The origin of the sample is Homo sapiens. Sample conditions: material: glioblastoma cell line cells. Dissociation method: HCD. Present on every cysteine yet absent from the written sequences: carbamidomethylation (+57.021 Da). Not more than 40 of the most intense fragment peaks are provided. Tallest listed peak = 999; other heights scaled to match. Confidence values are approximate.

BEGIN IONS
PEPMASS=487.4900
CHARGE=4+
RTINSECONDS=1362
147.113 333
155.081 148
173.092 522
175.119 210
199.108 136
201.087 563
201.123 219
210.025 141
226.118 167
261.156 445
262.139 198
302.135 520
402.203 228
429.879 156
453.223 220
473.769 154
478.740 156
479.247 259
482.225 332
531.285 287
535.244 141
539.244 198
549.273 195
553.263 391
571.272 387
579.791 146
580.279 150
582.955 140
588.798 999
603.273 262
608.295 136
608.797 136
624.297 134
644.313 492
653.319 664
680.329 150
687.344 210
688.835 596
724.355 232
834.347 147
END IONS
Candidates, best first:
1. AETPTAAEDDNEGDKKKK [0.99]
Modifications: none | Elemental formula: C79H131N23O34 | Theoretical neutral mass: 1945.9229 Da | Explained intensity: 67% | Backbone bonds with an ion: 9 of 17 | Source protein: Eukaryotic translation initiation factor 5B (EIF5B, O60841) | Protein positions: 299-316 | Species: Homo sapiens | Order not shown by the fragments: A1-E2, P4-T5, N11-K17
Labelled peaks: y10^2+ at 588.798 | y11^2+ at 653.319 | y12^2+ at 688.835 | b2 at 201.087 | a2 at 173.092 | b3 at 302.135 | y11-H2O^2+ at 644.313 | b6-H2O at 553.263 | b6 at 571.272 | y1 at 147.113 | b5-H2O at 482.225 | y9^2+ at 531.285 | y13^2+ at 724.355 | y15^3+ at 549.273 | y8^2+ at 473.769 | y12-NH3^2+ at 680.329 | y10-NH3^2+ at 580.279 | y10-H2O^2+ at 579.791 | y16^3+ at 582.955 | TP internal at 199.108 | b7-H2O at 624.297